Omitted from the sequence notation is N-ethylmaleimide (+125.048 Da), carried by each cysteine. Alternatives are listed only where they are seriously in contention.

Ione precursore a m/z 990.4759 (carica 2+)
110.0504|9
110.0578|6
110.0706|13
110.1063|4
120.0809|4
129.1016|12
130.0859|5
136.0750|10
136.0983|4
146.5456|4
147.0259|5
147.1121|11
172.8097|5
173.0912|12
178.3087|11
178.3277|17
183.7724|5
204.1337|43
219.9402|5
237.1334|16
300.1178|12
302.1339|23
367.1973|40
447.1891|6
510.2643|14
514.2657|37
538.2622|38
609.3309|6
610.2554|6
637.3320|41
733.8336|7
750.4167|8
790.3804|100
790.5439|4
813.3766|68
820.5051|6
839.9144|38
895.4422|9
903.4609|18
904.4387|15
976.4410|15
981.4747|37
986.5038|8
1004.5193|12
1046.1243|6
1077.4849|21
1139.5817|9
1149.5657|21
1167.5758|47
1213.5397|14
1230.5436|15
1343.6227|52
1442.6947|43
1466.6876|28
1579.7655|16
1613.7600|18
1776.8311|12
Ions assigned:
- y1 +K, 147.1121
- y2 +G, 204.1337
- y3 +Y, 367.1973
- y4 +F, 514.2657
- y7 +PSD, 813.3766
- y8 +Y, 976.4410
- y9 +T, 1077.4849
- y10 +H(+15.99), 1230.5436
- y11 +L, 1343.6227
- y12 +V, 1442.6947
- y13 +H, 1579.7655
- y13(2+), 790.3804
- y14(2+) +V, 839.9144
- y15(2+) +E, 904.4387
- b2 +TA, 173.0912
- b3 +E, 302.1339
- b5 +VH, 538.2622
- b6 +V, 637.3320
- b7 +L, 750.4167
- b8 +H(+15.99), 903.4609
- b9 +T, 1004.5193
- b10 +Y, 1167.5758
- b13 +PSD, 1466.6876
- b14 +F, 1613.7600
- b15 +Y, 1776.8311
- y1-H2O, 129.1016
- y1-NH3, 130.0859
- y15-H2O(2+), 895.4422
- b9-H2O, 986.5038
- b10-H2O, 1149.5657
- a5, 510.2643
- a6, 609.3309
- a10, 1139.5817
- prec-H2O(2+), 981.4747
- VH internal, 237.1334
- PSD internal, 300.1178
- PSDF internal, 447.1891
- imm H, 110.0706
- imm F, 120.0809
- imm Y, 136.0750
Proposed peptide: TAEVHVLH(+15.99)TYPSDFYGK
Assignment confidence: fairly high, 90%
Formula: C91H130N22O28
Theoretical neutral mass: 1978.9425 Da
Intensity explained: 89%
Backbone bonds with an ion: 13 of 16
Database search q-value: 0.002

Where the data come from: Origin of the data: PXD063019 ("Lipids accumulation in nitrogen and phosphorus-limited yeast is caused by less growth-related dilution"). Species in the dataset: Yarrowia lipolytica and Rhodotorula toruloides. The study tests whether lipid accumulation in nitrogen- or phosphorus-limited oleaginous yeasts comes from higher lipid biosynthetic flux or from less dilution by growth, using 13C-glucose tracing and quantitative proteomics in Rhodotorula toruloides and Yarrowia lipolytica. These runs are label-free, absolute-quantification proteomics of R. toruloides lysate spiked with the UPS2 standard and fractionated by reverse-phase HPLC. Conditions of this sample: strain: IFO0880; material: cells; method: label-free data-dependent acquisition, Orbitrap Fusion Lumos. Digestion: trypsin. Precursor fragmentation: HCD.